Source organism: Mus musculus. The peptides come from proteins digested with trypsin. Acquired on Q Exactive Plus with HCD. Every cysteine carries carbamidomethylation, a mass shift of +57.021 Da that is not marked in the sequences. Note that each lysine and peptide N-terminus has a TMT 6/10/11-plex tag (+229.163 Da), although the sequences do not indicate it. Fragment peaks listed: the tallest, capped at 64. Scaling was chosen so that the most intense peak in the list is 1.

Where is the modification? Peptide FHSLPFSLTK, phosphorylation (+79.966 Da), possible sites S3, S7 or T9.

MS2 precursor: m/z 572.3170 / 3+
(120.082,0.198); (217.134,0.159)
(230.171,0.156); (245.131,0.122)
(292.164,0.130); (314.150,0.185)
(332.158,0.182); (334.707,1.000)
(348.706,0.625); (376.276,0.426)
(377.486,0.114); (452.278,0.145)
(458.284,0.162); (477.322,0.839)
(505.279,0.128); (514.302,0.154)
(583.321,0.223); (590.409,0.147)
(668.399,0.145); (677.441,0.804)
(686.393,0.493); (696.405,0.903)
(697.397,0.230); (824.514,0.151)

The assignment to S3 agrees with y4 at 677.441 and y5 at 824.514, while the assignment to S7 does not. Fits S3, not T9: y2 at 477.322, y4 at 677.441 and y5 at 824.514. Site: S3. Peptide: FHS(ph)LPFSLTK.

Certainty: firm, 99%
Explained peaks: imm F 120.082, PF-CO internal 217.134, cleaved tag 230.171, PF internal 245.131, b3-H3PO4^2+ 292.164, b4-H3PO4^2+ 348.706, y1 376.276, y6-H2O^2+ 452.278, y2 477.322, b2 514.302, b3-H3PO4 583.321, y3 590.409, y4 677.441, b4-H3PO4 696.405, y5 824.514